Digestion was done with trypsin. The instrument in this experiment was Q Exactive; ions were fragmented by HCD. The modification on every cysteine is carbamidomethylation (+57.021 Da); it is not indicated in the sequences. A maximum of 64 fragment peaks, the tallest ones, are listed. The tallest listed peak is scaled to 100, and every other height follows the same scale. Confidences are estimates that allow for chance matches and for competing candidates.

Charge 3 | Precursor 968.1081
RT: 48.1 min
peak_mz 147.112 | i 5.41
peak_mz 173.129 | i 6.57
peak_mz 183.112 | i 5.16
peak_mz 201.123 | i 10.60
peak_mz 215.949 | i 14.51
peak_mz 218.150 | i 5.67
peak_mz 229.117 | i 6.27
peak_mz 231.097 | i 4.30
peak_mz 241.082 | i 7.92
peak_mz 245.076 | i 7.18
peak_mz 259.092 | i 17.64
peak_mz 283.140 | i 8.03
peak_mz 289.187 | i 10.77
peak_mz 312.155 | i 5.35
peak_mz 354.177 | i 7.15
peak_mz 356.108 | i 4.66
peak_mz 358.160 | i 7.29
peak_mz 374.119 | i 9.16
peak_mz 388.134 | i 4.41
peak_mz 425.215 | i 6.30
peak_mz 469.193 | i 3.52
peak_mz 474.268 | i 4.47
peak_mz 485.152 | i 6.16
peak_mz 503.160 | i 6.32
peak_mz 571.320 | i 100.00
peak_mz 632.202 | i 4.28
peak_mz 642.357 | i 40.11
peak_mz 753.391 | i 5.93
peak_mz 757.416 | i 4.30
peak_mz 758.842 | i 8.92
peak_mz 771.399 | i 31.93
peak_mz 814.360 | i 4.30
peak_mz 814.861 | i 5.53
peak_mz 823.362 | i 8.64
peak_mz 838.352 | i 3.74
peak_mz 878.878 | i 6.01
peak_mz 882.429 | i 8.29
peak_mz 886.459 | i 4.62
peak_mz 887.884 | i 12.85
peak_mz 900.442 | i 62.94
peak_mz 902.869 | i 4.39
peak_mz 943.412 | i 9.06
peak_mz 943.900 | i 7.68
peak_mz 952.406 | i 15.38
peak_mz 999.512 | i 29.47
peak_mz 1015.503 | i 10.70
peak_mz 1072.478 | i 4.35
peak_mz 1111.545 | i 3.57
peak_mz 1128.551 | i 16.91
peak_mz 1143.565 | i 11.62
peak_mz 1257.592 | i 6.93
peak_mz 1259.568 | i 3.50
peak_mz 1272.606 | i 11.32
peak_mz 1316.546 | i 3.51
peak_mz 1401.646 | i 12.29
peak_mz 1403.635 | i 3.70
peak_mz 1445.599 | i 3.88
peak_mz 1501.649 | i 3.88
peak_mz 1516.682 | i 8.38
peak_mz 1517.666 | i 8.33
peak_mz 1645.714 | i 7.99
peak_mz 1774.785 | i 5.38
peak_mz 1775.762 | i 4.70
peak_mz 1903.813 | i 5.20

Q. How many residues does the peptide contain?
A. It has 26 residues.

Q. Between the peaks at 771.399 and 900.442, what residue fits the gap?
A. The step is 129.043; glutamate (E) has residue mass 129.043 and matches it.

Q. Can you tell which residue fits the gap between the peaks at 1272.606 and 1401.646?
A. The difference is 129.040, which corresponds to glutamate (E), residue mass 129.043.

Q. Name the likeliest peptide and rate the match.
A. {"VTEGTIREEQEEDEEEVEEAPGQAAK": "very high"}

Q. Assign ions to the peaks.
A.
m/z 147.112: y1
m/z 173.129: a2
m/z 183.112: b2-18
m/z 201.123: b2
m/z 218.150: y2
m/z 229.117: int(EV)
m/z 231.097: int(TE)
m/z 241.082: int(EE-18)
m/z 245.076: int(ED)
m/z 259.092: int(EE)
m/z 283.140: int(PGQ)
m/z 289.187: y3
m/z 312.155: b3-18
m/z 354.177: int(APGQ)
m/z 356.108: int(EED-18)
m/z 358.160: int(EEV)
m/z 374.119: int(EED)
m/z 388.134: int(EEE)
m/z 425.215: int(PGQAA)
m/z 474.268: y5
m/z 503.160: int(EEDE)
m/z 571.320: y6
m/z 642.357: y7
m/z 753.391: y8-18
m/z 757.416: b7
m/z 758.842: b13^2
m/z 771.399: y8
m/z 814.360: b14-18^2
m/z 814.861: b14-18^2 13C
m/z 823.362: b14^2
m/z 878.878: b15-18^2
m/z 882.429: y9-18
m/z 886.459: b8
m/z 887.884: b15^2
m/z 900.442: y9
m/z 943.900: b16-17^2
m/z 952.406: b16^2
m/z 999.512: y10
m/z 1015.503: b9
m/z 1128.551: y11
m/z 1143.565: b10
m/z 1257.592: y12
m/z 1272.606: b11
m/z 1401.646: b12
m/z 1516.682: b13
m/z 1645.714: b14
m/z 1903.813: b16

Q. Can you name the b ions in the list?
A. b2, b7, b8, b9, b10, b11, b12, b13, b14, b15 and b16.

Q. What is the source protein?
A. Protein 4.1 (EPB41L2, A0A3Q1LWK1), residues 803 to 828.

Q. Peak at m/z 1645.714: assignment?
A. The ion b14 gives the peak at m/z 1645.714; it corresponds to the first 14 residues (VTEGTIREEQEEDE), charge 1+.